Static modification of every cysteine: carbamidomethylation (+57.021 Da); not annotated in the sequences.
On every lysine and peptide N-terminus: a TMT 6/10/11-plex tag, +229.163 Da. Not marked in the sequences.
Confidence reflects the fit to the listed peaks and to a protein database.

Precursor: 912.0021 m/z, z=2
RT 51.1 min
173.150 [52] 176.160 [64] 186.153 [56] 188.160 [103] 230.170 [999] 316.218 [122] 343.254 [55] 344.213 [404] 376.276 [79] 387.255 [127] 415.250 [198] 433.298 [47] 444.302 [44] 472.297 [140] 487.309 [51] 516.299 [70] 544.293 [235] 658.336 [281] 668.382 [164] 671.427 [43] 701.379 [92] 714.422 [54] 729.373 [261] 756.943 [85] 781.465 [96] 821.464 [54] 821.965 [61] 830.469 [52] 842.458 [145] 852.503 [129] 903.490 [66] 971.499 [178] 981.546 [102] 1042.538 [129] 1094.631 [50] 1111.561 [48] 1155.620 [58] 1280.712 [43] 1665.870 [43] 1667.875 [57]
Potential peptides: {"NAENAIEALKEY": "99%"}
Modifications: only the fixed ones
Monoisotopic mass: 1821.9878 Da
Mass error: +1.0 ppm
Backbone bonds with an ion: 11 of 11
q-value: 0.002
Stretches of unproven order: none
Fragment assignments: 668.382 (y3); 781.465 (y4); 852.503 (y5); 981.546 (y6); 1094.631 (y7); 344.213 (b1); 415.250 (b2); 544.293 (b3); 658.336 (b4); 729.373 (b5); 842.458 (b6); 971.499 (b7); 1042.538 (b8); 1155.620 (b9); 756.943 (b10++); 821.464 (b11++); 316.218 (a1); 387.255 (a2); 516.299 (a3); 701.379 (a5); 903.490 (parent-NH3++); 487.309 (internal KE); 671.427 (internal EALK); 230.170 (cleaved tag); 821.965 (b11++ isotope)

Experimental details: Derived from Mus musculus. Conditions of this sample: strain: C57BL/6 background; material: tibialis anterior muscle; health: mixed: healthy and Duchenne muscular dystrophy models; time: 80 weeks of age; multiplexed genotypes: wild type, mdx, mdx52 (3 mice each); fraction: IEF fraction 35. Peptides were generated by digestion with trypsin. Spectra were acquired by HCD fragmentation; the instrument was Q Exactive.